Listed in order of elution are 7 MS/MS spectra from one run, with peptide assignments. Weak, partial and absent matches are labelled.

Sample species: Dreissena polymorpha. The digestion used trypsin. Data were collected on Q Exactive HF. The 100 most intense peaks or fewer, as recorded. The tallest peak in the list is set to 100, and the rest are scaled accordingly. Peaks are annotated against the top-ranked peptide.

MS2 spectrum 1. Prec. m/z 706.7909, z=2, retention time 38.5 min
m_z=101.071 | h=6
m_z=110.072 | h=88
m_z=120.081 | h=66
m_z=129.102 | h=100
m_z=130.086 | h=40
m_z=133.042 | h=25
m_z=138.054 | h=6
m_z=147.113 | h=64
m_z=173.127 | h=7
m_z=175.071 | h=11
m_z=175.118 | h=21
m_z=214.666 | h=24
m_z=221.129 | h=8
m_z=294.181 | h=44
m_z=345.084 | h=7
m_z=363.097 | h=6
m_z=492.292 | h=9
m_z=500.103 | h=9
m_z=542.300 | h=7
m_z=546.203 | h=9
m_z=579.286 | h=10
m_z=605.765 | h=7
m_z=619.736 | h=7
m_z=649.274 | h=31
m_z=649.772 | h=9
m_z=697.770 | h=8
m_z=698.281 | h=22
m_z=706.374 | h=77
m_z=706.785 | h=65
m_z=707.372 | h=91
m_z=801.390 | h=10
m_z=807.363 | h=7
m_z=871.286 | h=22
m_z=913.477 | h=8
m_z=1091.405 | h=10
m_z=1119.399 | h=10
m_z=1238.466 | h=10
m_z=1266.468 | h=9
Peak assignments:
101.07  imm(Q)
120.08  imm(F)
129.10  y1-18
130.09  y1-17
133.04  imm(C(cam))
147.11  y1
175.07  a2
294.18  y2
345.08  b3-18
363.10  b3
500.10  b4
542.30  y4
605.77  y9^2
649.27  y10^2
649.77  y10^2 M+1
698.28  precursor-17^2
871.29  b7
913.48  y7
1091.41  a9
1119.40  b9
1266.47  b10
Likeliest peptide: DSC[Carbamidomethyl]DKQDTFFK plus a sodium ion in place of a proton (+21.982 Da), site not determined
Confidence in the match: 90%
Other contenders: none
Protein: Vitellogenin domain-containing protein (DPMN_192633, A0A9D4BFA6)
Position in protein: 36-46
Measured neutral mass: 1411.567 Da

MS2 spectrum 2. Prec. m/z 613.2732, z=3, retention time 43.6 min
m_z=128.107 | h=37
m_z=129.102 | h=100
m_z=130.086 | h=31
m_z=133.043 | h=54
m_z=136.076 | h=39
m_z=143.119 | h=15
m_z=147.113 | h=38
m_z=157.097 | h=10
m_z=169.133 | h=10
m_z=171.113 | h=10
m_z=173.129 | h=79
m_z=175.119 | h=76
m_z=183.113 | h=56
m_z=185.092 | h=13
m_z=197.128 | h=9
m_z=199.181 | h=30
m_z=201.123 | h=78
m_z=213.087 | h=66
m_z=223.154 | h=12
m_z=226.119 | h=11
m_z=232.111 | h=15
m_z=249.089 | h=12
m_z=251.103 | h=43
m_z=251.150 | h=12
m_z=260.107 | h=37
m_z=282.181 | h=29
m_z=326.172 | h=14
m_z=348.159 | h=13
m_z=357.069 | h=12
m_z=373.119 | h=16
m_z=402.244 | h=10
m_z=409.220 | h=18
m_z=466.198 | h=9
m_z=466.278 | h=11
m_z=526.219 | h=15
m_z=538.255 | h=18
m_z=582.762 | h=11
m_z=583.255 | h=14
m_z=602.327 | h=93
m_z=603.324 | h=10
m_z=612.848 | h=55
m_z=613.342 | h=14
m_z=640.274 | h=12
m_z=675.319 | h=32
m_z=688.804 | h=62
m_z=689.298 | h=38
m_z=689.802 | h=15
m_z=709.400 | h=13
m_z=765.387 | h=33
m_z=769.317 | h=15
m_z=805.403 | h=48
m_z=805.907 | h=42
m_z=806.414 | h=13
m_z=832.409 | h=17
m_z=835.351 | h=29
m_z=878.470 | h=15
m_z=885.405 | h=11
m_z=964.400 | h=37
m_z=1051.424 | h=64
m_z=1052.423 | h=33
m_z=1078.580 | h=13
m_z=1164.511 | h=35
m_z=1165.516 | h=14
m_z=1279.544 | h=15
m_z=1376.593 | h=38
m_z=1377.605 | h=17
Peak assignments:
133.04  imm(C(cam))
136.08  imm(Y)
173.13  a2
175.12  y1
183.11  b2-18
185.09  PD-28 internal
201.12  b2
213.09  PD internal
232.11  VC[Carbamidomethyl]-28 internal
260.11  VC[Carbamidomethyl] internal
282.18  b3-18
326.17  PDL internal
373.12  C[Carbamidomethyl]PD internal
409.22  y3
526.22  y8^2
538.26  y4
582.76  y9^2
640.27  y10^2
675.32  y5
688.80  y11^2
835.35  y6
964.40  y7
1051.42  y8
1052.42  y8 M+1
1164.51  y9
1165.52  y9 M+1
1279.54  y10
1376.59  y11
1377.61  y11 M+1
Likeliest peptide: VTVC[Carbamidomethyl]PDLSEC[Carbamidomethyl]HEYAR selected as M+2
Confidence in the match: 99%
Other contenders: none
Protein: Thrombospondin (DPMN_108994, A0A9D4QLI8)
Position in protein: 481-495
Measured neutral mass: 1836.798 Da (M+2 peak)
Order not fixed by the main ion series: V1-T2, V3-C4, Y13-A14

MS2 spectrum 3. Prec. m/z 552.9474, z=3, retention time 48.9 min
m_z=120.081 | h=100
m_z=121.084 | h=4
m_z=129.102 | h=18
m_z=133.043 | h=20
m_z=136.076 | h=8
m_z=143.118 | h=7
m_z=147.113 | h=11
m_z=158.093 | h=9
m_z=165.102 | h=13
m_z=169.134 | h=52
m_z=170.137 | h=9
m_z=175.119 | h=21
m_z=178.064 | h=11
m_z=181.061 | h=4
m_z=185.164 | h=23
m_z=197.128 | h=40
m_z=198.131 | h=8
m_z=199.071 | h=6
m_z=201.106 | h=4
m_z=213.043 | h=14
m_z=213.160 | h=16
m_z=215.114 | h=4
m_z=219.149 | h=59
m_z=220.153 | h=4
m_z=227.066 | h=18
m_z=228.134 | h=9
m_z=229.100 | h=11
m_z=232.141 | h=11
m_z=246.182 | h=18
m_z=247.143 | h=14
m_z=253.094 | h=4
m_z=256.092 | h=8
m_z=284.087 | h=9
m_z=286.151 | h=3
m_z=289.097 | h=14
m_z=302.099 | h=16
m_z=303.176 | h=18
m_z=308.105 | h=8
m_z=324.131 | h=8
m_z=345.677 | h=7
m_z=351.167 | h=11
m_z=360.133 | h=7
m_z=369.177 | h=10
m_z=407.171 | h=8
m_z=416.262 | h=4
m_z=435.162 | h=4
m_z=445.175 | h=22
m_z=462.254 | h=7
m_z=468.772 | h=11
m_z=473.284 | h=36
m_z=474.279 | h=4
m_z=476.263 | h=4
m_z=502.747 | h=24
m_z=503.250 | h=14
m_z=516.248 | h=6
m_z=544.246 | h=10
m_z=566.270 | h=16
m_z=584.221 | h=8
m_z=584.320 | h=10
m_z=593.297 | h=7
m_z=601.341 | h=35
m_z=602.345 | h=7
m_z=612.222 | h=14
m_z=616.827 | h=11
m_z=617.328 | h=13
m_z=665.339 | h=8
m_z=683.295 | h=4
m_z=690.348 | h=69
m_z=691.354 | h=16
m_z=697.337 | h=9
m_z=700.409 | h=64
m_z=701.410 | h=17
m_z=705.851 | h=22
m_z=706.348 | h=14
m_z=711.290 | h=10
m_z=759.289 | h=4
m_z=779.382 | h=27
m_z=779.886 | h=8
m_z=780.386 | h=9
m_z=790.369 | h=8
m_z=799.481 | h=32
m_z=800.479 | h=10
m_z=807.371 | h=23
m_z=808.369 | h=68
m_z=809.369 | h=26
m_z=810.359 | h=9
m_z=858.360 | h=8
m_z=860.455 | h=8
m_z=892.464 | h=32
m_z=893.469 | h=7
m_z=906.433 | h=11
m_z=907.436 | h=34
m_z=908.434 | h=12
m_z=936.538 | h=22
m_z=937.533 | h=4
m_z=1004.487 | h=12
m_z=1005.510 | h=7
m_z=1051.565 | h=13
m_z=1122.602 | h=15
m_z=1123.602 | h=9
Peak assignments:
120.08  imm(F)
121.08  imm(F) M+1
133.04  imm(C(cam))
158.09  y1-17
175.12  y1
215.11  y2-17
219.15  a2
220.15  a2 M+1
232.14  y2
247.14  b2
286.15  y3-17
303.18  y3
324.13  ADH internal
360.13  C[Carbamidomethyl]QA internal
407.17  b3
416.26  y4
468.77  y9^2
473.28  y5
584.32  y6-17
601.34  y6
602.35  y6 M+1
616.83  y12-18^2
617.33  y12-17^2
697.34  y13-17^2
700.41  y7
701.41  y7 M+1
705.85  y13^2
706.35  y13^2 M+1
779.38  y14^2
779.89  y14^2 M+1
780.39  y14^2 M+2
799.48  y8
800.48  y8 M+1
858.36  b7
936.54  y9
937.53  y9 M+1
1051.57  y10
1122.60  y11
1123.60  y11 M+1
Likeliest peptide: VFC[Carbamidomethyl]QADHVVQGIAGR
Confidence in the match: 75%
Other contenders: none
Measured neutral mass: 1655.820 Da

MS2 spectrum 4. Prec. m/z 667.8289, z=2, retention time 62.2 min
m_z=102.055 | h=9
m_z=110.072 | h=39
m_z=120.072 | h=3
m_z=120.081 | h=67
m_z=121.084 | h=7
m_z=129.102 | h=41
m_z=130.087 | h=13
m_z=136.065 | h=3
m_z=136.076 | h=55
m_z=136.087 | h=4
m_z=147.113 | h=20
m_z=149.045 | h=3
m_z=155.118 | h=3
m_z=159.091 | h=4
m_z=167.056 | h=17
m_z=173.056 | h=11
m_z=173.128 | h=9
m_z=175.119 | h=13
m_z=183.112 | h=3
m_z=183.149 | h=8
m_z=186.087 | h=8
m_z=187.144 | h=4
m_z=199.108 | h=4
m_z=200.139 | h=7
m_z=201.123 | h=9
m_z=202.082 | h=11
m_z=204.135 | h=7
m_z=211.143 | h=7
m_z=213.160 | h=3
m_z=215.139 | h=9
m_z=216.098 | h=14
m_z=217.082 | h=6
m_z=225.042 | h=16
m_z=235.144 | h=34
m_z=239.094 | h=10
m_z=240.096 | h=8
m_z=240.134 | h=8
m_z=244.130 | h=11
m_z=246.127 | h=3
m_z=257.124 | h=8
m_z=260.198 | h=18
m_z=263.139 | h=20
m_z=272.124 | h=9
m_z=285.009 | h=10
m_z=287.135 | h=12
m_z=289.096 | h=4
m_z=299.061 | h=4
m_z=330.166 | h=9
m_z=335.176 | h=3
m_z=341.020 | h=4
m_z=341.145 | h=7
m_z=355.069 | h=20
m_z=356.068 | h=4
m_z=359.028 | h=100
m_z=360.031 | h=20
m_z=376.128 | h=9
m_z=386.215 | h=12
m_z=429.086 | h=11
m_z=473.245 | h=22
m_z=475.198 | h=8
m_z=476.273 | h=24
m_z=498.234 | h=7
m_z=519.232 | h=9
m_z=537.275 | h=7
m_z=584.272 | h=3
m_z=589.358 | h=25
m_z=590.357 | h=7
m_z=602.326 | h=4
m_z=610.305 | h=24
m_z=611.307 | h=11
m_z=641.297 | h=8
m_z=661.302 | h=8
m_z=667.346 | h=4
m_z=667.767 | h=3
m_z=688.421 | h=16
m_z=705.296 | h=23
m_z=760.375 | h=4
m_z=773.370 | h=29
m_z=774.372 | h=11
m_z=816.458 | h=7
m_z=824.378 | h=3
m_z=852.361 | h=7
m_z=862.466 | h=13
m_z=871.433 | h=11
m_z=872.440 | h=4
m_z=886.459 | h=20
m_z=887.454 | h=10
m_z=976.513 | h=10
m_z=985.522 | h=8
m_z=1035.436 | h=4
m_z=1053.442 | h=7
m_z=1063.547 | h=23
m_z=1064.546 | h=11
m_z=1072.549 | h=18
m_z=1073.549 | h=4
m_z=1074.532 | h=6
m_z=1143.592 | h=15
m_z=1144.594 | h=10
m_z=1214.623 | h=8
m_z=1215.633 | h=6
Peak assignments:
102.06  imm(E)
129.10  y1-18
130.09  y1-17
136.08  imm(Y)
147.11  y1
204.14  y2
235.14  a2
263.14  b2
335.18  y3
498.23  y4
661.30  y5
871.43  y7
872.44  y7 M+1
Likeliest peptide: VYAEPIYYMGK selected as M+1
Confidence in the match: 85%
Other contenders: none
Protein: Salivary lipocalin (DPMN_165829, A0A9D4IX11)
Position in protein: 125-135
Measured neutral mass: 1333.643 Da (M+1 peak)
Order not fixed by the main ion series: V1-Y2, A3-E4, P5-I6

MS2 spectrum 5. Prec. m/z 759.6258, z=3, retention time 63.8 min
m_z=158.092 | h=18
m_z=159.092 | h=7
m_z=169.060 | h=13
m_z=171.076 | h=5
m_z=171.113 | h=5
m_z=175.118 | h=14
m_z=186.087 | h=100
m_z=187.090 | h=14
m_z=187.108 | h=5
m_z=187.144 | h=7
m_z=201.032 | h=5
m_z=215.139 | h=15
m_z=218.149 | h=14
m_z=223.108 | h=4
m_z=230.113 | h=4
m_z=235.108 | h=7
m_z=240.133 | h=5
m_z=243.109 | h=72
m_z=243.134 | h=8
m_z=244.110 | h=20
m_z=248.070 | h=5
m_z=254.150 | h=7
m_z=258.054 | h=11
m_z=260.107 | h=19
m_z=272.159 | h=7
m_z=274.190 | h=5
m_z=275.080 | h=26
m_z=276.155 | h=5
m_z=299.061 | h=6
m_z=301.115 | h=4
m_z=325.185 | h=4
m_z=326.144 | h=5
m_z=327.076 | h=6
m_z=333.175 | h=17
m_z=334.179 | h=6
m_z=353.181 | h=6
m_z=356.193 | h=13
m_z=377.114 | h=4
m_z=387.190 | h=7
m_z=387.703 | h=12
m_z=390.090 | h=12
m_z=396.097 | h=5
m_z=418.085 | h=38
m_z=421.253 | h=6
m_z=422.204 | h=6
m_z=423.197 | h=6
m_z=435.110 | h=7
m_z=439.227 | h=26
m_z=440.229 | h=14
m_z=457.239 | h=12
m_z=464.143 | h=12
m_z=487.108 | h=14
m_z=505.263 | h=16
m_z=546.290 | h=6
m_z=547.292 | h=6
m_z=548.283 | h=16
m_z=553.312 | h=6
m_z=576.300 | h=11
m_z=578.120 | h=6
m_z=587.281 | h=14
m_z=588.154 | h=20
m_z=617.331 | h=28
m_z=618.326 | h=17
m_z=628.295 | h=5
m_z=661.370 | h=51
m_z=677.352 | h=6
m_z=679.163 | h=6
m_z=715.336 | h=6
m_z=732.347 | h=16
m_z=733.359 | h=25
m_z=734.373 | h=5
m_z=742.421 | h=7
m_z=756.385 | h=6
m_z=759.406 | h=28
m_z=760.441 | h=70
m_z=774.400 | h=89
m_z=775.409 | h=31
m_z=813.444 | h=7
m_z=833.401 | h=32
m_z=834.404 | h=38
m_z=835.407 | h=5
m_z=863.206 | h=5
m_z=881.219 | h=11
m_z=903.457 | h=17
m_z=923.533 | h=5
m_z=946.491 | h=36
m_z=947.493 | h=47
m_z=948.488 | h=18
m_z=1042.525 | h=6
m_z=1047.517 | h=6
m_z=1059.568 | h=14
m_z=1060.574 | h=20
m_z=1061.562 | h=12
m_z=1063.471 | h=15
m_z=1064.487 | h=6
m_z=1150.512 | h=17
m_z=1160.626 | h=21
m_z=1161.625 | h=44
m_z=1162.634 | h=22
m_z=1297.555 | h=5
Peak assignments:
201.03  b2
258.05  b3
275.08  GGC[Carbamidomethyl] internal
276.16  y2
334.18  VFS internal
377.11  SC[Carbamidomethyl]E internal
387.19  y3-17
387.70  y7^2
390.09  a4
418.09  b4
435.11  GGC[Carbamidomethyl]C[Carbamidomethyl] internal
464.14  C[Carbamidomethyl]TSD internal
505.26  y4
576.30  y5
578.12  b5
628.30  PTATQE internal
677.35  y6
679.16  b6
756.39  y7-18
774.40  y7
775.41  y7 M+1
863.21  b8-18
881.22  b8
1063.47  y9
1150.51  y10
1297.56  y11
Likeliest peptide: C[Pyro-carbamidomethyl]GGC[Carbamidomethyl]C[Carbamidomethyl]TSDVFSC[Carbamidomethyl]EPTATQEK
Confidence in the match: 75%
Other contenders: none
Measured neutral mass: 2275.856 Da

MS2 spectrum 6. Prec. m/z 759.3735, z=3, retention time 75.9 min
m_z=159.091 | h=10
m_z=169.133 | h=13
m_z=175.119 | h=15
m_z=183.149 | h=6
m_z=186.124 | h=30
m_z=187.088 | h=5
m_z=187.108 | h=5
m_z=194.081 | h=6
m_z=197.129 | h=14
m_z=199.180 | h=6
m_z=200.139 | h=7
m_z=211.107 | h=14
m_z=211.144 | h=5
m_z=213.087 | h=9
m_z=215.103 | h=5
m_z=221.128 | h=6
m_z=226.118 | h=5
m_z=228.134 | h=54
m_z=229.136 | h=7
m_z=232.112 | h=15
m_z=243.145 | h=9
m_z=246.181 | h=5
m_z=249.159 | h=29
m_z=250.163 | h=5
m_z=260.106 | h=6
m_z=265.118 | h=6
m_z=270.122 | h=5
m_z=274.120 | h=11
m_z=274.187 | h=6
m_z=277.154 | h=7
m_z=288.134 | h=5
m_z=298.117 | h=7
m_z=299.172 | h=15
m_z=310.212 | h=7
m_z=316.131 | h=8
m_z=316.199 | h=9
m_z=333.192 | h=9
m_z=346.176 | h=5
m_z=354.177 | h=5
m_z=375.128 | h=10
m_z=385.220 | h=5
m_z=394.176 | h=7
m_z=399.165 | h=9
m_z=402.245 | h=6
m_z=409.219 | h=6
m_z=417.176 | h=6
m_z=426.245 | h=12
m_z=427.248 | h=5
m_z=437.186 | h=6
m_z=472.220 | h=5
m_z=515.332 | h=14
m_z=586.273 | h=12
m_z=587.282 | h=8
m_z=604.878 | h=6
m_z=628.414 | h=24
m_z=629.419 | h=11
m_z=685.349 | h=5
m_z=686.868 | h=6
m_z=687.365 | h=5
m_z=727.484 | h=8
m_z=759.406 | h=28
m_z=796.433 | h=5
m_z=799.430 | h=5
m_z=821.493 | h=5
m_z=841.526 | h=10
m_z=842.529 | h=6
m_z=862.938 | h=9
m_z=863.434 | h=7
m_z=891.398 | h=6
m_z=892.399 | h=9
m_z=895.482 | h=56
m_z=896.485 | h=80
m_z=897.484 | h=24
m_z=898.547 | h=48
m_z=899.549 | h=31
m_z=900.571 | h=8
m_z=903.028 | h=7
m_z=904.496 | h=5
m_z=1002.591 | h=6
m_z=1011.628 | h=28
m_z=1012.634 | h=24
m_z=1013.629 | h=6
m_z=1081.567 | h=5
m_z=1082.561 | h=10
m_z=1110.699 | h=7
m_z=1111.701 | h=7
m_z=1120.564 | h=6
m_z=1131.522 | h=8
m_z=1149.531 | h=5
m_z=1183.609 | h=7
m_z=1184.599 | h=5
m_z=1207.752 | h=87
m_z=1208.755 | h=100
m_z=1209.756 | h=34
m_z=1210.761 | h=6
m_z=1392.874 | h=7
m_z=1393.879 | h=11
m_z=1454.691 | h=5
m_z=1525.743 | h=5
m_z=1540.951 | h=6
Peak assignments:
197.13  y3^2
246.18  y2
249.16  a2
250.16  a2 M+1
277.15  b2
437.19  b3
904.50  y7
1120.56  y9
1454.69  y12
1525.74  y13
Likeliest peptide: YLC[Carbamidomethyl]VDVANGYSEHFVQFVK selected as M+1
Confidence in the match: 75%
Other contenders: none
Measured neutral mass: 2275.099 Da (M+1 peak)

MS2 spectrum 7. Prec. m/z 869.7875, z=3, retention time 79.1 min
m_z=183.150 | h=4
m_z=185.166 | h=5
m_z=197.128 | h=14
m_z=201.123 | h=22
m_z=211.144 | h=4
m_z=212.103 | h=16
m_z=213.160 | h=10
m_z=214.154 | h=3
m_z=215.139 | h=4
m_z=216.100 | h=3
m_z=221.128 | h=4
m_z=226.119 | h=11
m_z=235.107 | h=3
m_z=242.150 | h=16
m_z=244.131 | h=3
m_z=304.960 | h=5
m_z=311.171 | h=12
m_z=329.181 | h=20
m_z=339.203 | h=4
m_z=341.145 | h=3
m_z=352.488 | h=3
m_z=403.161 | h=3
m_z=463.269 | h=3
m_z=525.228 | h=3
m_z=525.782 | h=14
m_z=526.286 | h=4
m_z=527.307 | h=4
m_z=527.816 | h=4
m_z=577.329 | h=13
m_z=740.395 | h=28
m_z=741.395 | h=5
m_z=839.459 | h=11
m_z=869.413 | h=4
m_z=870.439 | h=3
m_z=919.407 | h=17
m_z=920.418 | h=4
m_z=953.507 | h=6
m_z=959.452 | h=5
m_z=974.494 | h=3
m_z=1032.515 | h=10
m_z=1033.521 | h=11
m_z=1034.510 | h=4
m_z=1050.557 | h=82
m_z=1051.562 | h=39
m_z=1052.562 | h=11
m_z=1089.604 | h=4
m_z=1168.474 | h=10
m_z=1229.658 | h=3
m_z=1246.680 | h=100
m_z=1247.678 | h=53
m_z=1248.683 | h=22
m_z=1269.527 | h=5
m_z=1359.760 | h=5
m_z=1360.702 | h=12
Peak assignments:
183.15  IP-28 internal
197.13  PV internal
201.12  b2
211.14  IP internal
212.10  PN internal
214.15  LQ-28 internal
215.14  TL internal
242.15  LQ internal
244.13  DK internal
311.17  b3-18
329.18  b3
525.78  y9^2
526.29  y9^2 M+1
577.33  y5
740.40  y6
741.40  y6 M+1
839.46  y7
953.51  y8
1033.52  y9-17
1050.56  y9
1051.56  y9 M+1
1052.56  y9 M+2
1229.66  y11-17
1246.68  y11
1247.68  y11 M+1
1248.68  y11 M+2
1359.76  y12
Likeliest peptide: SLQLGNEFDDKIPVPNVYSTLTR selected as M+1
Confidence in the match: 85%
Other contenders: none
Protein: Peptidase C14 caspase domain-containing protein (DPMN_178169, A0A9D4IIF4)
Position in protein: 285-307
Measured neutral mass: 2606.341 Da (M+1 peak)
Order not fixed by the main ion series: S1-L2, L4-K11, P13-V14, S19-R23